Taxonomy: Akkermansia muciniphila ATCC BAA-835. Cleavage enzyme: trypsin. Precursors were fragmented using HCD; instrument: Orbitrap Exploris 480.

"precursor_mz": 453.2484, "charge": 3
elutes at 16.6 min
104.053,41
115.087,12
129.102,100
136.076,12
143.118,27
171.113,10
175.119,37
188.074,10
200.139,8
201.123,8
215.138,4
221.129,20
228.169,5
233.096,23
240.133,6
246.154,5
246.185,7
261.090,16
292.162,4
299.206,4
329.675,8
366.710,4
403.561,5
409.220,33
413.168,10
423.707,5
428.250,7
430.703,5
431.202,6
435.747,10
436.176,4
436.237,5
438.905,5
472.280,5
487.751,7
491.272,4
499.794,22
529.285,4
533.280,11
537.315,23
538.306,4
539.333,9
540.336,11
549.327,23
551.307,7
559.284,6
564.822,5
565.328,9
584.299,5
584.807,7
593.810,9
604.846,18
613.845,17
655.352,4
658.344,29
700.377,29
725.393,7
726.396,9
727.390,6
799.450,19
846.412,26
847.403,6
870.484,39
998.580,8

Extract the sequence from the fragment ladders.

Precursor record: m/z 453.2484 | charge 3+ | neutral mass 1356.723 Da.

Starting from water plus a proton (19.018), the y series reads from the C-terminus:
y1 175.119: +156.101 = R
y2 246.154: +71.035 = A
y3 409.220: +163.066 = Y
y4 537.315: +128.095 = K
y5 700.377: +163.062 = Y
y6 799.450: +99.073 = V
y7 870.484: +71.034 = A
y8 998.580: +128.096 = K
Mass difference, last y ion to MH+: 359.15 = unidentified residues

Partial sequence: [359.15 Da]KAVYKYAR.

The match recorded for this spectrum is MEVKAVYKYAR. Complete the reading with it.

Gap 359.15 -> MEV (359.151)
Calculated mass 1356.722 Da; observed 1356.723 Da.

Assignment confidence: 99%
Peaks accounted for: [(104.053, "immonium M"), (136.076, "immonium Y"), (143.118, "int(AV-CO)"), (171.113, "int(AV)"), (175.119, "y1"), (200.139, "int(KA)"), (228.169, "int(VK)"), (233.096, "a2"), (246.154, "y2"), (261.090, "b2"), (299.206, "int(VKA)"), (409.220, "y3"), (428.250, "int(EVKA)"), (435.747, "y7++"), (499.794, "y8++"), (537.315, "y4"), (549.327, "y9++"), (604.846, "y10-H2O++"), (613.845, "y10++"), (700.377, "y5"), (799.450, "y6"), (870.484, "y7"), (998.580, "y8")]